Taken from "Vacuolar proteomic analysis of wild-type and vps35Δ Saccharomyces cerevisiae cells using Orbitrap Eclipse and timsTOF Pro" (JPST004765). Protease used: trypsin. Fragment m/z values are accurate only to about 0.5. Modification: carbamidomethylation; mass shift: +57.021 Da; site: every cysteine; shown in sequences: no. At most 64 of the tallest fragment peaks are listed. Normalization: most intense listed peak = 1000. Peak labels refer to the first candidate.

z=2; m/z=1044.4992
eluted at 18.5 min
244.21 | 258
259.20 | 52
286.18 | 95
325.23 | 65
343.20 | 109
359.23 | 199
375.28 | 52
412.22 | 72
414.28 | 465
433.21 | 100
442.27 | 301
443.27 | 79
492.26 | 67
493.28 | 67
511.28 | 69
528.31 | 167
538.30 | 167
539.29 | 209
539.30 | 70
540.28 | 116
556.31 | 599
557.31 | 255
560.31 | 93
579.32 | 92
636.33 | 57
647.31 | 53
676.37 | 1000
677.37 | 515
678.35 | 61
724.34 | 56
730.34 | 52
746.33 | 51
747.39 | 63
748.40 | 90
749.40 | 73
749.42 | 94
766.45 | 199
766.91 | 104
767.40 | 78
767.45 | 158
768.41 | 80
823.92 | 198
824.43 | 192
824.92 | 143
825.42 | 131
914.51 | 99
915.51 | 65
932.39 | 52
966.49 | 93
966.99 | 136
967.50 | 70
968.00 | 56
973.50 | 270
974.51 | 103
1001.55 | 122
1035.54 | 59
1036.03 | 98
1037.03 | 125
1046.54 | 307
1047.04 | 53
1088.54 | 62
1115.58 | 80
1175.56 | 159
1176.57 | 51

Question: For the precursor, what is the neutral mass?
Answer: Result 2086.984 Da; calc: (m/z − 1.00728) × 2.

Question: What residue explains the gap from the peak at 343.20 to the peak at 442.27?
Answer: A residue mass of 99.07, that of valine (V), matches the observed gap of 99.07.

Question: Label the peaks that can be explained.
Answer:
- 244.21: y2 +PK
- 359.23: y3 +D
- 579.32: y5 +GY
- 676.37: y6 +P
- 747.39: y7 +A
- 973.50: y9 +PE
- 1088.54: y10 +D
- 1175.56: y11 +S
- 766.91: y14++ +PIF
- 823.92: y15++ +N
- 966.49: y18++ +EGV
- 286.18: b3 +GVE
- 343.20: b4 +G
- 442.27: b5 +V
- 556.31: b6 +N
- 766.45: b8 +PI
- 1115.58: b11 +FSD
- 730.34: y7-NH3
- 325.23: b4-H2O
- 538.30: b6-H2O
- 539.29: b6-NH3
- 636.33: b7-NH3
- 748.40: b8-H2O
- 749.42: b8-NH3
- 414.28: a5
- 528.31: a6
- 1035.54: parent-H2O++
- 443.27: b5 isotope
- 557.31: b6 isotope
- 677.37: y6 isotope
- 974.51: y9 isotope
- 1176.57: y11 isotope

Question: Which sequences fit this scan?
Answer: GVEGVNPIFSDPEAPGYDPK
Chance of being right: 0.99

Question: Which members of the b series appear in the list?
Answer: b3, b4, b5, b6, b8 and b11.

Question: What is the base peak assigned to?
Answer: m/z 676.37 is identified as y6, representing the last 6 residues (PGYDPK), charge 1+.

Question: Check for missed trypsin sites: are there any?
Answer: No.